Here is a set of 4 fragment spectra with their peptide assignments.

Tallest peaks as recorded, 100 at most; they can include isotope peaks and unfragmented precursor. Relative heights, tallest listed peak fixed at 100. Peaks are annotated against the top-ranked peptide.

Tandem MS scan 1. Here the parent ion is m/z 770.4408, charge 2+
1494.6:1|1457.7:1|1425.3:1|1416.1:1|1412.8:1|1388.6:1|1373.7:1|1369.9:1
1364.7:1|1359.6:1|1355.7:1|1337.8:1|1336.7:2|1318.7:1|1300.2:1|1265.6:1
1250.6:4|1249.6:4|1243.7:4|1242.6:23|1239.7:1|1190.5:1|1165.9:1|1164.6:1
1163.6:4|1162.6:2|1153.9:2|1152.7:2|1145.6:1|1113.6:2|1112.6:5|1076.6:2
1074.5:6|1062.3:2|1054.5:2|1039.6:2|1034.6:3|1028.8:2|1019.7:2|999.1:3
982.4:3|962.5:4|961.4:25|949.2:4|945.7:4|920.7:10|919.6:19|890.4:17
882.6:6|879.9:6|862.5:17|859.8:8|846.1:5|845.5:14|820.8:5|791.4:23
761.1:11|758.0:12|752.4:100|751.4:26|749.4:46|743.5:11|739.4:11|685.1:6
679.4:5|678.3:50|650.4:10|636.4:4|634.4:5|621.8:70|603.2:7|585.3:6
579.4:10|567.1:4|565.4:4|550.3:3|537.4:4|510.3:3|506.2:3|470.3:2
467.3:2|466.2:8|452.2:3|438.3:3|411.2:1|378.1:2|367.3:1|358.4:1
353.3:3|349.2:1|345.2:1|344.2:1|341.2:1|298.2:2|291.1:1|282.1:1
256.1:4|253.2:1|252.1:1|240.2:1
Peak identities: y(3) +SGK 291.1, y(5) +QS 506.2, y(7) +GD 678.3, y(8) +I 791.4, y(9) +V 890.4, y(10) +A 961.4, y(11) +I 1074.5, y(13) +PA 1242.6, y(13)²⁺ 621.8, b(5) 466.2, b(6) +I 579.4, b(7) +A 650.4, b(8) +V 749.4, b(9) +I 862.5, b(10) +G 919.6, b(11) +D 1034.6, b(12) +Q 1162.6, b(13) +S 1249.6, b(14) +S 1336.7, y(6)-H2O 603.2, b(9)-NH3 845.5, a(5) 438.3, parent-H2O²⁺ 761.1, b(5) M+1 467.3, y(7) M+1 679.4, b(10) M+1 920.7, y(10) M+1 962.5, y(13) M+1 1243.7, b(13) M+1 1250.6, b(14) M+1 1337.8
Peptide matches:
- LALPAIAVIGDQSSGK: almost certain, 99%
Calculated mass: 1538.8668 Da
Mass error: +0.2 ppm

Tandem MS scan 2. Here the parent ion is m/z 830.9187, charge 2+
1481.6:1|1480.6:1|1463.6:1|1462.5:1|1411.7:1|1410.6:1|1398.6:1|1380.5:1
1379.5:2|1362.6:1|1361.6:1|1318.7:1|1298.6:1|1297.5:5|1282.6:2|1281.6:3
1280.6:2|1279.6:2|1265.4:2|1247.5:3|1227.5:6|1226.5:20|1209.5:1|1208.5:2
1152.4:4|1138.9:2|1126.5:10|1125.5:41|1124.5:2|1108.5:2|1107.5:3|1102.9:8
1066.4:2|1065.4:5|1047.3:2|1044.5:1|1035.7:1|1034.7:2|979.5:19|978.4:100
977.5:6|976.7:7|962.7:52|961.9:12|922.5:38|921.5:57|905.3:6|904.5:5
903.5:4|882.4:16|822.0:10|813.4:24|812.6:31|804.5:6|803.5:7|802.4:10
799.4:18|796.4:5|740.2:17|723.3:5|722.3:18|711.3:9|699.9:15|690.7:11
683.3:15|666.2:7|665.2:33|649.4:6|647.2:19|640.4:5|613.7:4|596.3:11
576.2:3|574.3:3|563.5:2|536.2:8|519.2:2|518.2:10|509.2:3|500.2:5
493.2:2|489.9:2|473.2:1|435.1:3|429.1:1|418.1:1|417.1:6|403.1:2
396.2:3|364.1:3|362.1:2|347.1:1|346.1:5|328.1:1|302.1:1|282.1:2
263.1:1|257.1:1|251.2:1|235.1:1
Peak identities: y(2) +TR(+6.02) 282.1, y(3) +N 396.2, y(4) +L 509.2, y(5) +S 596.3, y(6) +D 711.3, y(8) +PL 921.5, y(9) +G 978.4, y(9)²⁺ 489.9, y(10) +F 1125.5, y(10)²⁺ 563.5, y(11) +T 1226.5, y(11)²⁺ 613.7, y(12) +A 1297.5, y(12)²⁺ 649.4, y(13)²⁺ +T 699.9, b(3) +DFT 364.1, b(4) +A 435.1, b(5) +T 536.2, b(6) +F 683.3, b(7) +G 740.2, b(10) +PLD 1065.4, b(11) +S 1152.4, b(12) +L 1265.4, b(13) +N 1379.5, b(14) +T 1480.6, y(8)-H2O 903.5, y(8)-NH3 904.5, y(10)-H2O 1107.5, y(12)-H2O 1279.6, b(3)-H2O 346.1, b(4)-H2O 417.1, b(5)-H2O 518.2, b(6)-H2O 665.2, b(7)-H2O 722.3, b(10)-H2O 1047.3, b(12)-H2O 1247.5, a(11) 1124.5, parent-H2O²⁺ 822.0, b(4)-H2O M+1 418.1, b(5)-H2O M+1 519.2, b(7)-H2O M+1 723.3, y(8) M+1 922.5, y(9) M+1 979.5, b(10) M+1 1066.4, y(10) M+1 1126.5, y(11) M+1 1227.5, y(12) M+1 1298.6, b(13) M+1 1380.5, b(14) M+1 1481.6
Peptide matches:
- DFTATFGPLDSLNTR(+6.02): almost certain, 99%
Calculated mass: 1659.8200 Da
Mass error: +1.7 ppm
Protein match: Pyruvate carboxylase, mitochondrial (PC, P11498)

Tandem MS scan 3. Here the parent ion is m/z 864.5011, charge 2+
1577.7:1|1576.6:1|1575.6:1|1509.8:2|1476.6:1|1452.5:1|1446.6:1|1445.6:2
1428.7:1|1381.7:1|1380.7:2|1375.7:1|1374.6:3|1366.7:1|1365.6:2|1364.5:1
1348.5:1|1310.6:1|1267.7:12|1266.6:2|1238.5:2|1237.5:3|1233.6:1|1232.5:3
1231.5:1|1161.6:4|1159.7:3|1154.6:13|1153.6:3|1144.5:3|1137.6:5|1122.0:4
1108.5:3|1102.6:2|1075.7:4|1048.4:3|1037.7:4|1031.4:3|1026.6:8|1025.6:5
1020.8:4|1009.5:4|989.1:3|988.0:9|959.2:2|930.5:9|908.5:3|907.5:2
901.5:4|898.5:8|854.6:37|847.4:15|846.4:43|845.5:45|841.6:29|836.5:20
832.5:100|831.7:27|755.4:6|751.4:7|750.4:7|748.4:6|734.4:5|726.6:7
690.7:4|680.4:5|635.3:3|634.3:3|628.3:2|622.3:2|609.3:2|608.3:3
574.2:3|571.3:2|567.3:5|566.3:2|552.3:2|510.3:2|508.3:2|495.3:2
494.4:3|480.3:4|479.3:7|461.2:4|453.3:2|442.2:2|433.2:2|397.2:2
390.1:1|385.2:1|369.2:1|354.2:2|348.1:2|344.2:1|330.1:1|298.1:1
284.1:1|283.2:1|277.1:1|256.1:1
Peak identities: y(2) +K(+4.03)K(+4.03) 283.2, y(3) +A 354.2, y(4) +V 453.3, y(5) +N 567.3, y(6) +I 680.4, y(8) +AF 898.5, y(9) +Q 1026.6, y(10) +Q 1154.6, y(11) +I 1267.7, y(11)²⁺ 634.3, y(13)²⁺ +EI 755.4, b(3) +AM(+15.99)E 348.1, b(4) +I 461.2, b(5) +I 574.2, b(8) +QQA 901.5, b(9) +F 1048.4, b(10) +I 1161.6, b(12) +NV 1374.6, b(13) +A 1445.6, y(9)-NH3 1009.5, y(10)-NH3 1137.6, b(9)-NH3 1031.4, b(10)-NH3 1144.5, b(12) M+1 1375.7, b(13) M+1 1446.6
Peptide matches:
- AM(+15.99)EIIQQAFINVAK(+4.03)K(+4.03): highly likely, 90%
Calculated mass: 1726.9891 Da
Mass error: -0.9 ppm
Protein match: Interferon-induced GTP-binding protein Mx2 (MX2, P20592)

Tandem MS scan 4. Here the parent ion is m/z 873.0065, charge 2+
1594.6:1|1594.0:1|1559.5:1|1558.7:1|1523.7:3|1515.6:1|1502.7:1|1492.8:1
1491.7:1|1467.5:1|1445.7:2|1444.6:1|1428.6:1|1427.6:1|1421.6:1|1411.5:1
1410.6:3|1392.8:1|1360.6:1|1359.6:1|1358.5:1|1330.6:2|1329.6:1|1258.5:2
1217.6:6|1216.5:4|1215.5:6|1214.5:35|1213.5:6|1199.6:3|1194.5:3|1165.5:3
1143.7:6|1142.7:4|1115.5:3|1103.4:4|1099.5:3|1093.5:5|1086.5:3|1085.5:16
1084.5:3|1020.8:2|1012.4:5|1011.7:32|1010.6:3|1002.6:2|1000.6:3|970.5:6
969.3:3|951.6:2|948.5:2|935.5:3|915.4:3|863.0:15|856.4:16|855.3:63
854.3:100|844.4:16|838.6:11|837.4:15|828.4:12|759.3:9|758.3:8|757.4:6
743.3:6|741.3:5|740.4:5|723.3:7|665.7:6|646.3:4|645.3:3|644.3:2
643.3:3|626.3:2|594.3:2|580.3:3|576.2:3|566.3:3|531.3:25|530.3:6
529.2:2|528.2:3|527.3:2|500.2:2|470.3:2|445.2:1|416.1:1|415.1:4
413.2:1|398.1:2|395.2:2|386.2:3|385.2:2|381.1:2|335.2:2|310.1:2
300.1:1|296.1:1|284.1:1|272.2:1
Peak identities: y(5) 531.3, y(6) +D 646.3, y(7) +L 759.3, y(8) +P 856.4, y(9) +N 970.5, y(10) +D 1085.5, y(11) +K(+4.03) 1217.6, y(13)²⁺ +DL 723.3, b(3) +WLD 415.1, b(4) +L 528.2, b(9) 1099.5, b(10) +D 1214.5, b(12) +PV 1410.6, b(13) +L 1523.7, y(7)-H2O 741.3, y(11)-H2O 1199.6, b(3)-NH3 398.1, b(5)-NH3 643.3, b(6)-H2O 757.4, b(6)-NH3 758.3, a(4) 500.2, y(10) M+1 1086.5, b(10) M+1 1215.5, b(12) M+1 1411.5
Peptide matches:
- WLDLK(+4.03)DNPLDPVLAK(+4.03): almost certain, 99%
Calculated mass: 1744.0011 Da
Mass error: -1.5 ppm
Protein match: Leucine-rich repeat-containing protein 59 (LRRC59, Q96AG4)

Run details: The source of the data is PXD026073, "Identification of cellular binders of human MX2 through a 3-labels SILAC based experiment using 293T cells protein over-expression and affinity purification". Sample: Homo sapiens. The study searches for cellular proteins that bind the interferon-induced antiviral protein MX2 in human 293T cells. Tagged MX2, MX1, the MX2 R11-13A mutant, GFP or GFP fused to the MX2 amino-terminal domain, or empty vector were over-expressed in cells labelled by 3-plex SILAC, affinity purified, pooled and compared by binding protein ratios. enzyme=trypsin. Acquired on LTQ Orbitrap Velos. Fragment tolerance: 0.5 m/z.